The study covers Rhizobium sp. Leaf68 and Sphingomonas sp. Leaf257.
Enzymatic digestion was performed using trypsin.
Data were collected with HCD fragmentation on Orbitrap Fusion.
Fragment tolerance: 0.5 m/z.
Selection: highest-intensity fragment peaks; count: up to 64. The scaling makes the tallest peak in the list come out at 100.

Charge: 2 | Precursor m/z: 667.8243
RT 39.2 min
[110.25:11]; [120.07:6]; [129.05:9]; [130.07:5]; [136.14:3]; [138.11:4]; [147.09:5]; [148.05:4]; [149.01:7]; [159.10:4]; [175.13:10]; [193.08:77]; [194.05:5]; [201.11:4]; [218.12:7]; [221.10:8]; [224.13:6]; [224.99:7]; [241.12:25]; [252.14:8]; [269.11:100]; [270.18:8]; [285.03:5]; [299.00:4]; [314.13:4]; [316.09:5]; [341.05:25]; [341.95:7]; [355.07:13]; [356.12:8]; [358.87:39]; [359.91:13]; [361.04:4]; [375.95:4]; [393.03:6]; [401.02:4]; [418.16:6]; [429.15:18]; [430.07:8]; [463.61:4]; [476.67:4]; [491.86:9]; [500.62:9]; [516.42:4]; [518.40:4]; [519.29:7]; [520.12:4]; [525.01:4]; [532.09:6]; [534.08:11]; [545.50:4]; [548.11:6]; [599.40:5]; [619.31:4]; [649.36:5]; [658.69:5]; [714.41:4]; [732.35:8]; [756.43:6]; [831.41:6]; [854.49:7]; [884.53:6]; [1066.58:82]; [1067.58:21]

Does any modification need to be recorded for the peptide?
Negative.

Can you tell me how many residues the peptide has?
A total of 12 residues.

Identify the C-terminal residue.
Lysine, K.

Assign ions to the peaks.
y(1) 147.09
y(2) 218.12
y(4) 418.16
y(5) 519.29
y(8) 854.49
y(10) 1066.58
y(10)++ 534.08
y(11)++ 599.40
b(2) 269.11
y(1)-H2O 129.05
y(2)-NH3 201.11
y(6)-NH3 649.36
b(2)-NH3 252.14
a(2) 241.12
immonium F 120.07
y(10) iso1 1067.58

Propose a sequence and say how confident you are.
HMPDTSFTTVAK
Conf.: very high

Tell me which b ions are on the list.
b2.